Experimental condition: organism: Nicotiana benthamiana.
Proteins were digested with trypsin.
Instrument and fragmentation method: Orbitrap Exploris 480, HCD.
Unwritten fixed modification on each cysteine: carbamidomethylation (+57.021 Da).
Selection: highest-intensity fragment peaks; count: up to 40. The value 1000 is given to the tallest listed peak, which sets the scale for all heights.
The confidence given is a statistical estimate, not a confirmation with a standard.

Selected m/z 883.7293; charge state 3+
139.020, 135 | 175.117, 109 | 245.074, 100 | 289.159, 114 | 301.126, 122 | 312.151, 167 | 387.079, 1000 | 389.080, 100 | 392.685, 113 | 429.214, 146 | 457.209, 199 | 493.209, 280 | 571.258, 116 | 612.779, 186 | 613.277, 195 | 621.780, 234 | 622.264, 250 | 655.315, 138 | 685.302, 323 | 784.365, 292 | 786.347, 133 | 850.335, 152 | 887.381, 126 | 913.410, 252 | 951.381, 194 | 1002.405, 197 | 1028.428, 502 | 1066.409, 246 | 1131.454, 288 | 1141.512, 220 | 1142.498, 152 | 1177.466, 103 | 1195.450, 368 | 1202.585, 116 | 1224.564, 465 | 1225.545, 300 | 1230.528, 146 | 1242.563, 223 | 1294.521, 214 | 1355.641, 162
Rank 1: HYGVNNVEDLTLVEDTNNEGM[Oxidation]NR (confidence 99%)
Elemental formula: C108H169N33O43S; Theoretical neutral mass: 2648.1773 Da; Precursor error: -4.2 ppm; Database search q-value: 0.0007; Measured neutral mass: 2648.166 Da
Fragment matches:
1028.428  b9
1224.564  b11-18
1195.450  y10
685.302  b6
1225.545  b11-17
784.365  b7
1131.454  y10-64
493.209  y4
913.410  b8
622.264  y5
1066.409  y9
621.780  b11^2+
1242.563  b11
1141.512  b10
1294.521  y11
457.209  b8^2+
1002.405  y9-64
613.277  b11-17^2+
951.381  y8
612.779  b11-18^2+
1355.641  b12
850.335  y7
1230.528  y11-64
429.214  y4-64
887.381  y8-64
301.126  b2
571.258  b5
289.159  y2
392.685  b7^2+
175.117  y1
245.074  internal ED